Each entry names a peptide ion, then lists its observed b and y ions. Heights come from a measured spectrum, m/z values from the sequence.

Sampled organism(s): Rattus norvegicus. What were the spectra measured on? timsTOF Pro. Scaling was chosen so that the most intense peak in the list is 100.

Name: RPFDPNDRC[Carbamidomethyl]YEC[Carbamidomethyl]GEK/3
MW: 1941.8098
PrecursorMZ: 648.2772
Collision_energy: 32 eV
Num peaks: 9
493.208 73 y4
499.744 92 b8^2
516.257 83 b4
714.288 100 y11^2
725.812 62 b11^2
834.338 42 b13^2
842.379 18 b7
893.862 79 y14^2
898.859 79 b14^2

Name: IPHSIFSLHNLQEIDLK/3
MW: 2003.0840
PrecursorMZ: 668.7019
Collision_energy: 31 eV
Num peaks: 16
348.203 64 b3
375.224 49 y3
435.235 66 b4
488.308 39 y4
516.785 38 b9^2
555.301 8 y9^2
617.350 30 y5
630.348 100 b11^2
655.359 54 y11^2
694.378 53 b12^2
745.409 54 y6
758.899 58 b13^2
858.493 39 y7
872.954 27 b15^2
897.481 60 y15^2
972.536 33 y8

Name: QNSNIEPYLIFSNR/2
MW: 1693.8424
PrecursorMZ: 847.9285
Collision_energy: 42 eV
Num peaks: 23
243.109 18 b2
289.162 4 y2
330.141 7 b3
376.194 15 y3
444.184 9 b4
523.262 72 y4
557.268 43 b5
636.346 73 y5
686.310 48 b6
749.430 19 y6
783.363 4 b7
912.494 25 y7
946.427 8 b8
1009.547 100 y8
1059.510 7 b9
1138.589 24 y9
1172.595 7 b10
1251.673 9 y10
1319.663 8 b11
1365.716 4 y11
1452.748 4 y12
1520.738 4 b13
1566.791 9 y13

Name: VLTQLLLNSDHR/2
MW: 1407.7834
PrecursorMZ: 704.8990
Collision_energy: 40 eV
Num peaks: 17
213.160 57 b2
312.178 90 y2
314.207 47 b3
427.205 46 y3
442.266 59 b4
514.237 74 y4
555.350 40 b5
628.280 43 y5
668.434 43 b6
741.364 100 y6
781.518 33 b7
854.448 60 y7
967.532 59 y8
1095.591 50 y9
1097.620 42 b10
1196.638 55 y10
1309.722 47 y11

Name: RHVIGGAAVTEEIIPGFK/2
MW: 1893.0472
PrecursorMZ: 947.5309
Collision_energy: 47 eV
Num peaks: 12
448.255 100 y4
561.340 31 y5
620.363 18 b6
691.400 25 b7
762.437 64 b8
861.505 14 b9
1091.596 17 b11
1132.625 28 y10
1203.662 20 y11
1220.638 17 b12
1446.806 23 b14
1600.881 5 b16